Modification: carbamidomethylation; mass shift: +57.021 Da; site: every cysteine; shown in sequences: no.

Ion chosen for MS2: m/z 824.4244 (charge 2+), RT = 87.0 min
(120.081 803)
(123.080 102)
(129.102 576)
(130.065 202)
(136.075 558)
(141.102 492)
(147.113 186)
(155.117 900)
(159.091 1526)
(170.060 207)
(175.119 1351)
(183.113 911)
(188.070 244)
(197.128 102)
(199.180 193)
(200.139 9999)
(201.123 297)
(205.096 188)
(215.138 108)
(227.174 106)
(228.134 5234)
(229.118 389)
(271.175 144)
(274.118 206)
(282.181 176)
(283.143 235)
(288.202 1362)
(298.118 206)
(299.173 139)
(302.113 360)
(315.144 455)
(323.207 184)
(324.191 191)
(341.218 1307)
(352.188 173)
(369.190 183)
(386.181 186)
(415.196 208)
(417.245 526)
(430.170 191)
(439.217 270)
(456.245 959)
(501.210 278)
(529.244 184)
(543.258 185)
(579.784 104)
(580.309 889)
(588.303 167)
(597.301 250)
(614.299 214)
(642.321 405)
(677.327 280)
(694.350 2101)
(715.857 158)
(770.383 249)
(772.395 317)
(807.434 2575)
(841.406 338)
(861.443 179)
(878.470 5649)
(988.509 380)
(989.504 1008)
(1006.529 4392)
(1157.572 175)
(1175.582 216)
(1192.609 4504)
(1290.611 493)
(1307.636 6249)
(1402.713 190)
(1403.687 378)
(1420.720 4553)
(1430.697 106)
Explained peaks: y1 +R 175.119 | y2 +I 288.202 | y3 +E 417.245 | y4 +Y 580.309 | y5 +N 694.350 | y6 +L 807.434 | y7 +A 878.470 | y8 +Q 1006.529 | y9 +W 1192.609 | y10 +D 1307.636 | y11 +L 1420.720 | b2 +NI 228.134 | b3 +L 341.218 | b4 +D 456.245 | b5 +W 642.321 | b6 +Q 770.383 | y2-17 271.175 | y5-17 677.327 | y7-17 861.443 | y8-17 989.504 | y9-17 1175.582 | y10-17 1290.611 | y11-18 1402.713 | y11-17 1403.687 | b3-18 323.207 | b3-17 324.191 | b4-17 439.217 | a2 200.139 | internal-IL-28 199.180 | internal-LD-28 201.123 | internal-IL 227.174 | internal-LD 229.118 | internal-DW-28 274.118 | internal-ALN 299.173 | internal-DW 302.113 | internal-WQ 315.144 | internal-WQA 386.181 | internal-LDW 415.196 | internal-DWQ 430.170 | internal-DWQA 501.210 | internal-LDWQ 543.258 | Imm-Y 136.075 | Imm-W 159.091
Likeliest peptide: NILDWQALNYEIR (99%)
PTMs: none; Monoisotopic mass: 1646.8417 Da; Precursor mass error: -4.5 ppm; Bonds covered: 11 of 12; Protein match: Serum amyloid P-component (APCS, P02743); Measured neutral mass: 1646.834 Da

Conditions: This one is from Homo sapiens. Conditions of this sample: material: lung tissue; clinical group: adjacent non-malignant lung tissue; method: nanoLC-MS/MS, Q Exactive Plus, data-dependent, label-free. Fragmentation was done with HCD.